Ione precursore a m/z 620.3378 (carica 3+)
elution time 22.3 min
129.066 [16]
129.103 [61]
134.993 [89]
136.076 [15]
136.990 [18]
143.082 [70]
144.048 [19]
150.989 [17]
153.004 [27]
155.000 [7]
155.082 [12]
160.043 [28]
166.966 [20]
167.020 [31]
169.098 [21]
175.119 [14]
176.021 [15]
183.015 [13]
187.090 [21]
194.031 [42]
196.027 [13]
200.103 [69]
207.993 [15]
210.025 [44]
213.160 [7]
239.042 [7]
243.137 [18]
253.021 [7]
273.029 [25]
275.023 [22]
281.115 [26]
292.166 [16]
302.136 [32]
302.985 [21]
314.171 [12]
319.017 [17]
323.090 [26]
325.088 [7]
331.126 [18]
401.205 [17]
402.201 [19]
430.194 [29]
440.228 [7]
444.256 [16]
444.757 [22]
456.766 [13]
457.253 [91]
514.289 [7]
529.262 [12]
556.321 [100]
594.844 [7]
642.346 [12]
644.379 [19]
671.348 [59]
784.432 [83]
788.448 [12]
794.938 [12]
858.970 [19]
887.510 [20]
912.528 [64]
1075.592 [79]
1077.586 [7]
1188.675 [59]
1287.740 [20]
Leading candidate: AAGASDVVLYKIDVPANR, probability 99%
Modified residues: none; Calculated mass: 1857.9949 Da; Precursor error: -1.8 ppm; Cleavages seen: 12 of 17; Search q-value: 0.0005; Organism: Homo sapiens; Observed mass: 1857.992 Da; Residues the ladder does not order: S5-V7, P15-N17
Peak identities: y5 = 556.321, y4 = 457.253, b9 = 784.432, b11 = 1075.592, b2 = 143.082, b3 = 200.103, y8 = 912.528, b8 = 671.348, b12 = 1188.675, SDV internal = 302.136, PA internal = 169.098, y11 = 1287.740, y11^2 = 644.379, y16^2 = 858.970, GASD internal = 331.126, SDVV internal = 401.205, AG internal = 129.066, YK internal = 292.166, imm Y = 136.076, y1 = 175.119, y8^2 = 456.766, y14^2 = 794.938, DVV internal = 314.171, y4-17 = 440.228, VL internal = 213.160, b12^2 = 594.844

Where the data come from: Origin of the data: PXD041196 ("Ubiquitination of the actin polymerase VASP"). The biological source of the sample is Homo sapiens. The study maps ubiquitination sites on the actin polymerase VASP. Myc-tagged human VASP was expressed in HEK293 cells treated with the proteasome inhibitor MG-132, immunoprecipitated, gel-purified and digested with ArgC or trypsin to identify ubiquitinated lysines. Conditions of this sample: strain: HEK293; material: immunoprecipitated Myc-VASP gel band; genotype: overexpression of Myc-tagged human VASP; treatment: MG-132; dose: 10 µM; time: 1 h; extract: Myc immunoprecipitation. Proteins were cut into peptides with trypsin. Mass spectrometer: Q Exactive HF. Fragmentation method: HCD.